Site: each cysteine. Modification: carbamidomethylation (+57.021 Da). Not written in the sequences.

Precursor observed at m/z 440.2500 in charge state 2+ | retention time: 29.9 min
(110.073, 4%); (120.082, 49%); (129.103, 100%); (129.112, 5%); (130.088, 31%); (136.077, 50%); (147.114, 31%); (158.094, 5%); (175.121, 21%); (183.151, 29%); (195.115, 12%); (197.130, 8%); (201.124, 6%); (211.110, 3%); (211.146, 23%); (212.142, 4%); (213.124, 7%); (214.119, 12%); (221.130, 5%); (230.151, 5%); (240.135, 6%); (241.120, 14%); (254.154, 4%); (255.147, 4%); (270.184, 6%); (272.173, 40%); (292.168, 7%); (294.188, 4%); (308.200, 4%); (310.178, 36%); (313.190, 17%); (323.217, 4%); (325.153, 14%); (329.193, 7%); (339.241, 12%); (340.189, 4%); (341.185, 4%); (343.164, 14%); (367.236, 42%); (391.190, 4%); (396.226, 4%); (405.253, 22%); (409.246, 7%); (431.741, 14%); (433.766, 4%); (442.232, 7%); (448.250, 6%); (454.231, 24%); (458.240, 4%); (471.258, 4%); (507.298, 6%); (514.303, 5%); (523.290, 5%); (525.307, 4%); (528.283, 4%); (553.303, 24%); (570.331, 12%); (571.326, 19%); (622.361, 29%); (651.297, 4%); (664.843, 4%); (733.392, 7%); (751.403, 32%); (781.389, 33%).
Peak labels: 129.103 y1-H2O | 136.077 Y immonium | 310.178 y2 | 751.403 y6 | 130.088 y1-NH3 | 147.114 y1 | 622.361 y5 | 454.231 b4-NH3 | 553.303 b5-NH3 | 313.190 internal-VNV | 431.741 precursor-NH3 2+ | 325.153 internal-EVN-H2O | 241.120 b2-NH3 | 343.164 internal-EVN | 570.331 b5 | 292.168 y2-H2O | 733.392 b6 | 442.232 internal-EVNV | 409.246 y3 | 240.135 b2-H2O | 523.290 y4 | 230.151 a2 | 471.258 b4 | 340.189 b3-NH3
Leading candidate: KEVNVYK, 0.90
Chemical formula: C40H66N10O12
Monoisotopic mass: 878.4862 Da
Bond coverage: 6 of 6
Source protein: PDZ domain-containing protein GIPC2 (GIPC2, Q8TF65)
Species: Homo sapiens
Order taken from the database: none

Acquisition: Sample source (organism): Homo sapiens. The fragments were produced by HCD.